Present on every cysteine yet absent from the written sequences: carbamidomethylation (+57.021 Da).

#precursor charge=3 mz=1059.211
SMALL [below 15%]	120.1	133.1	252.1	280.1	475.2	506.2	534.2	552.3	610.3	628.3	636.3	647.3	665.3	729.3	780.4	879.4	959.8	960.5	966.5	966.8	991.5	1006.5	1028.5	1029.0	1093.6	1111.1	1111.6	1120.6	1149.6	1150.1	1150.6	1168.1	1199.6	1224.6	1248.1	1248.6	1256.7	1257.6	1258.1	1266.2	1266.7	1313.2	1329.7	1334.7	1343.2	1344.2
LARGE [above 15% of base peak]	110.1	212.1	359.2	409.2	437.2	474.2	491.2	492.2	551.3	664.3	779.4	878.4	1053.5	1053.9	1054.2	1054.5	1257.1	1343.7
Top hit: no peptide assigned
Measured neutral mass: 3174.611 Da

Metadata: The sample was taken from Oryza sativa. Recorded for this sample: strain: Zhonghua 11 (japonica); material: seedlings; extract: anti-FLAG immunoprecipitation, in-gel trypsin digest. Mass spectrometer: LTQ Orbitrap Velos. Fragments were measured at unit resolution, so match them within 0.5 m/z.